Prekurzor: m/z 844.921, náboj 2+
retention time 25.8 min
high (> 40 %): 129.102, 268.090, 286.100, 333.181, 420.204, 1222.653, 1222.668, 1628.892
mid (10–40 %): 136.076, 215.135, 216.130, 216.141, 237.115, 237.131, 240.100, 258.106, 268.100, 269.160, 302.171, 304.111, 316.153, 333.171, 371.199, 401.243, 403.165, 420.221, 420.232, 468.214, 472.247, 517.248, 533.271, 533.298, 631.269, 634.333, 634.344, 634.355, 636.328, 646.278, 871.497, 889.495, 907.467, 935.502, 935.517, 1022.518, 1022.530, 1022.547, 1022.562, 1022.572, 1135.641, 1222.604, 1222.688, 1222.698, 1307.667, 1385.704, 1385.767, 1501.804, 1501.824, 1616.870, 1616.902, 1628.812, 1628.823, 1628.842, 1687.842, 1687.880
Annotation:
333.181,y3
420.204,y4
533.298,y5
634.344,y6
935.502,y9
1022.530,y10
1135.641,y11
1222.653,y12
1385.704,y13
304.111,b3
316.153,y3-NH3
286.100,b3-H2O
302.171,int(STL)
136.076,Y immonium
Candidate sequences:
1. DSTYSLSSTLTLSKAD (prob. 0.99)
Mods: none
Molecular formula: C71H117N17O30
Calculated monoisotopic mass: 1687.8152 Da
Matched intensity: 29%
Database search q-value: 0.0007
Neutral mass: 1687.827 Da
Residues whose order the peaks leave open: D1-T3, S8-L10, K14-D16

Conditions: The analysed material came from Homo sapiens. Sample conditions: run type: fraction series; strain: IHW09075; material: HLA-homozygous B lymphoblastoid cells; medium: RPMI with 15% fetal bovine serum and sodium pyruvate; extract: HLA-DQ-bound peptides (SPVL3 antibody affinity eluate); fraction: RP-HPLC fraction 21. These are peptides measured without any protease digest. Mass spectrometer used: TripleTOF 5600.